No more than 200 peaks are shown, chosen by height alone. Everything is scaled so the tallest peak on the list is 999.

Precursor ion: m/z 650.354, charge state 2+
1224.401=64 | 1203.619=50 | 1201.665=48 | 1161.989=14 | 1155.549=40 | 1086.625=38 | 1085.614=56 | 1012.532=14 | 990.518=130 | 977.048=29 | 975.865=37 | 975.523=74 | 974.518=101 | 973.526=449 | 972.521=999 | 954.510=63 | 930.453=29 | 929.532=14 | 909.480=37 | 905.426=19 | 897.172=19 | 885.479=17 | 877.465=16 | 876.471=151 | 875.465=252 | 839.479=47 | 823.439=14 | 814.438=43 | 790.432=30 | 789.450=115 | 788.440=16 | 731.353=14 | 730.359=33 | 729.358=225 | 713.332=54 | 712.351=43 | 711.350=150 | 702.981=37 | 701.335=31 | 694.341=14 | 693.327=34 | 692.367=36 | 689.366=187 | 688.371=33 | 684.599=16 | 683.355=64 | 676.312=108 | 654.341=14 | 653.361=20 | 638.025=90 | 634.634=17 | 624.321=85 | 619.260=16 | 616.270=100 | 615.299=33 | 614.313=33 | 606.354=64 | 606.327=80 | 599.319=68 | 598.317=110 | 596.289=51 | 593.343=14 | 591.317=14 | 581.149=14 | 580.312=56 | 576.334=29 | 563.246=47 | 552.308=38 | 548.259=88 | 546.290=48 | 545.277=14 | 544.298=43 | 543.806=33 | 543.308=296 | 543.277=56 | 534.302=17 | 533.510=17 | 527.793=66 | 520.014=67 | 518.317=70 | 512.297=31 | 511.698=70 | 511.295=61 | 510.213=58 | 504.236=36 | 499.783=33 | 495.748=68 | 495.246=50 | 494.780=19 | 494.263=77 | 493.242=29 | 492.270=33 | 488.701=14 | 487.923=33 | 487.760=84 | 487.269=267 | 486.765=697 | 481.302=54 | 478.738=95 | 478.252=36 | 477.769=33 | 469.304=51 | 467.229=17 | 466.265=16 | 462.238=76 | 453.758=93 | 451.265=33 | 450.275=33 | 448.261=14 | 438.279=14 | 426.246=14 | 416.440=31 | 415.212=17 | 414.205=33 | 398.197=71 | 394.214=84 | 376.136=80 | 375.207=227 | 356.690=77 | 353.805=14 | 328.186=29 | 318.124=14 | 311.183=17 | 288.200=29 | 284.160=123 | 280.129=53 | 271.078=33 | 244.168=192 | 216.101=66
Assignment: VDLPSVNLSMPK (secure, 99%)
Share of listed intensity explained: 48%; Cleavages seen: 8 of 11; Neutral mass: 1298.693 Da
Annotated peaks:
ion	m/z
y2+	244.168
internal PSV	284.160
b3+	328.186
y3+	375.207
y4+	462.238
y9-NH3++	478.252
y9++	486.765
y9++ 13C	487.269
b5-H2O+	494.263
y10-H2O++	534.302
y10++	543.308
y10++ 13C	543.806
internal PSVNLS	598.317
internal PSVNLS 13C	599.319
y6+	689.366
y7+	788.440
y8+	875.465
y8+ 13C	876.471
y9-H2O+	954.510
y9+	972.521
y9+ 13C	973.526
y10+	1085.614
y10+ 13C	1086.625

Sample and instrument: Sample origin: Ovis aries. Protein digestion was performed with trypsin. Instrument for these spectra: timsTOF Pro.